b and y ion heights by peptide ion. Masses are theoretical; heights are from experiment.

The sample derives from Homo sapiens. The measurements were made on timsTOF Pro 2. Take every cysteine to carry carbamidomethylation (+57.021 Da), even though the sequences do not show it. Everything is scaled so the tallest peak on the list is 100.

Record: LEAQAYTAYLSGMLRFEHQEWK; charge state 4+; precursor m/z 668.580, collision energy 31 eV
[243.134, 42] = b2
[333.192, 43] = y2
[442.230, 42] = b4
[462.235, 33] = y3
[513.267, 33] = b5
[590.293, 29] = y4
[676.330, 54] = b6
[702.348, 51] = y10++
[727.352, 27] = y5
[730.859, 4] = y11++
[774.375, 100] = y12++
[777.378, 46] = b7
[830.917, 46] = y13++
[848.415, 41] = b8
[856.395, 33] = y6
[912.448, 81] = y14++
[947.967, 40] = y15++
[998.491, 39] = y16++
[1011.478, 33] = b9
[1080.023, 37] = y17++
[1115.541, 57] = y18++
[1124.562, 11] = b10
[1170.060, 24] = b20++

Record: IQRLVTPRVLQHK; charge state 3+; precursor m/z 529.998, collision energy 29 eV
[242.150, 6] = b2
[284.172, 16] = y2
[356.229, 10] = b6++
[398.251, 8] = b3
[404.756, 10] = b7++
[412.230, 12] = y3
[439.272, 11] = y7++
[482.806, 25] = b8++
[511.335, 9] = b4
[525.314, 8] = y4
[532.340, 14] = b9++
[539.330, 6] = y9++
[588.882, 14] = b10++
[595.872, 23] = y10++
[610.404, 2] = b5
[624.383, 10] = y5
[652.912, 100] = b11++
[673.923, 8] = y11++
[711.451, 22] = b6
[721.441, 67] = b12++
[737.952, 12] = y12++
[877.537, 10] = y7
[964.605, 4] = b8
[978.584, 4] = y8
[1063.673, 5] = b9
[1077.653, 7] = y9
[1304.816, 5] = b11

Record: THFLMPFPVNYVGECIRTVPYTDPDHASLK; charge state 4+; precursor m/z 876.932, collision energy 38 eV
[239.114, 34] = b2
[278.166, 59] = y5++
[364.183, 57] = b6++
[384.206, 68] = y7++
[386.182, 49] = b3
[437.718, 44] = b7++
[486.244, 95] = b8++
[499.266, 28] = b4
[555.325, 46] = y5
[592.800, 56] = b10++
[622.301, 65] = y11++
[630.307, 100] = b5
[674.331, 51] = b11++
[723.866, 45] = b12++
[727.360, 23] = b6
[767.405, 24] = y7
[800.410, 10] = y14++
[874.428, 79] = b7
[882.432, 12] = y8
[896.913, 51] = b15++
[953.455, 47] = b16++
[983.479, 48] = y9
[1001.489, 65] = y17++
[1029.999, 49] = y18++
[1031.505, 24] = b17++
[1070.549, 36] = b9
[1079.533, 52] = y19++
[1082.029, 51] = b18++
[1131.564, 28] = b19++
[1161.065, 41] = y20++
[1184.592, 30] = b10
[1218.087, 32] = y21++
[1243.595, 11] = y11
[1267.621, 20] = y22++
[1316.147, 44] = y23++
[1342.664, 4] = y12
[1633.804, 29] = y28++